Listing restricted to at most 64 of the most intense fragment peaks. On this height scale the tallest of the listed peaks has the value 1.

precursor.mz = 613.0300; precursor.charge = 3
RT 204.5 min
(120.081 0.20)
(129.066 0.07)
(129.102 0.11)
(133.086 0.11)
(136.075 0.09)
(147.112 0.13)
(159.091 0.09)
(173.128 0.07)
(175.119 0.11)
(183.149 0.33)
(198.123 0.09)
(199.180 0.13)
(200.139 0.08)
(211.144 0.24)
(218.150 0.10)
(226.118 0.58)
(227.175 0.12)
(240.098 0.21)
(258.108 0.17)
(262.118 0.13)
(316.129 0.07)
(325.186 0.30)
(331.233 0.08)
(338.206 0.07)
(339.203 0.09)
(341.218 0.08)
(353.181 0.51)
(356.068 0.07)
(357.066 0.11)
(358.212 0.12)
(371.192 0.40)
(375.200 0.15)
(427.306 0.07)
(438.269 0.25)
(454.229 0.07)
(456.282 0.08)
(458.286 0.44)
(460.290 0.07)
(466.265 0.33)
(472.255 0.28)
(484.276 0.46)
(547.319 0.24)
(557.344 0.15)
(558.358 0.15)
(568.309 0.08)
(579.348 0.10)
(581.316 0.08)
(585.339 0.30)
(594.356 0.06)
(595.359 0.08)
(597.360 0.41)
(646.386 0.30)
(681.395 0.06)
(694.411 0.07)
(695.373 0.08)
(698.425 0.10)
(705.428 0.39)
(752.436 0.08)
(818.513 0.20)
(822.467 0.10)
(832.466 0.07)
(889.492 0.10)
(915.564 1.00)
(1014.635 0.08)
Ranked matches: {"EQLIIPQ[Deamidated]VPLFNILAK": "80%", "EQLIIPQVPLFNILAK at M+1": "20%"}
The extra dalton could be deamidation or an isotope peak.
Protein: Ubiquitin carboxyl-terminal hydrolase 39 (USP39, Q53GS9)
Position in protein: 406-421
Neutral mass: 1836.068 Da
Ions assigned, assuming the first:
mz,ion
120.081,imm. F
129.102,y1-H2O
147.112,y1
183.149,internal-IP-CO
199.180,internal-LI-CO
200.139,y2-H2O
211.144,internal-IP
218.150,y2
227.175,internal-LI
240.098,b2-H2O
258.108,b2
262.118,internal-FN
331.233,y3
341.218,internal-NIL
353.181,b3-H2O
358.212,internal-PLF
371.192,b3
375.200,internal-LFN
456.282,a4
458.286,y8 2+
466.265,b4-H2O
472.255,internal-PLFN
484.276,b4
558.358,y5
579.348,b5-H2O
585.339,internal-PLFNI
597.360,b5
694.411,b6
698.425,internal-PLFNIL
705.428,y6
818.513,y7
915.564,y8
1014.635,y9

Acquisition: The sample is from Homo sapiens. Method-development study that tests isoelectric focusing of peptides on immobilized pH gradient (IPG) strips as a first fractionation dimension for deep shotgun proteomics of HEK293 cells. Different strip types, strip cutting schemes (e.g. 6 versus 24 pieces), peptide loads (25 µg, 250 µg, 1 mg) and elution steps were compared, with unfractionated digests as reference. Sample details: run type: fraction series; strain: HEK293; material: cells; dose: 250 µg peptide; fraction: 04. Digested with trypsin. Method used for fragmentation: HCD.